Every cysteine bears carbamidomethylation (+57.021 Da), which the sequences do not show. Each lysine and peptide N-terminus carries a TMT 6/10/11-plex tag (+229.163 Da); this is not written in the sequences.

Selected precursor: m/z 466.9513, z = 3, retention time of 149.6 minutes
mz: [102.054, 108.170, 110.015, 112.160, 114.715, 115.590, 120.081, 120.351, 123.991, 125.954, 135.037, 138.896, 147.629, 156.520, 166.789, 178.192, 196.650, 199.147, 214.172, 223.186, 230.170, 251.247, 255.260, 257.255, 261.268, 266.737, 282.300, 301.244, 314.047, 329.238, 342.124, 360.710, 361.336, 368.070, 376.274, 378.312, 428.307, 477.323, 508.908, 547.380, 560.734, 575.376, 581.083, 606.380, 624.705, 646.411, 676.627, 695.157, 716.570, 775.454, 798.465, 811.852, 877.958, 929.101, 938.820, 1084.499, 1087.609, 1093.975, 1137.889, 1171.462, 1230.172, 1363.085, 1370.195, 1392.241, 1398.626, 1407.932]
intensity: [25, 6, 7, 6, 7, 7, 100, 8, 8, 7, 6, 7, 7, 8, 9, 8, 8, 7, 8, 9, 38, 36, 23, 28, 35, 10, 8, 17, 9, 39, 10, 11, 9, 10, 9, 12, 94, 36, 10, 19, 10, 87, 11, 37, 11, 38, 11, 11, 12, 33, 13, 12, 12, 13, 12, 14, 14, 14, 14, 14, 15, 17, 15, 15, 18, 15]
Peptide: VVFAEFTK 99%
Monoisotopic mass: 1397.8324 Da
Explained intensity: 47%
Cleavages seen: 7 of 7
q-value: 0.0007
From protein: High mobility group protein B1 (MGAL_10B077304, A0A8B6H1K1)
Taxon: Mytilus galloprovincialis
Observed mass: 1397.832 Da
Stretches of unproven order: none
Identified fragments: 120.081 (immonium F); 428.307 (b2); 575.376 (b3); 329.238 (b1); 230.170 (cleaved tag); 646.411 (b4); 606.380 (y3-H2O); 477.323 (y2); 775.454 (b5); 102.054 (immonium E); 547.380 (a3); 301.244 (a1); 376.274 (y1)

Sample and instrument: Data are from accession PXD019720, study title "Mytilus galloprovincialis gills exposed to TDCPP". The sample was obtained from Mytilus galloprovincialis. Sample details: run type: fraction series; material: gills; mixed conditions: control, solvent control (acetone) and TDCPP 10 µg/L at 7 and 28 days; extract: high pH reversed-phase peptide fraction; fraction: fraction 7. Enzyme used for proteolysis: trypsin. MS used: LTQ Orbitrap Elite.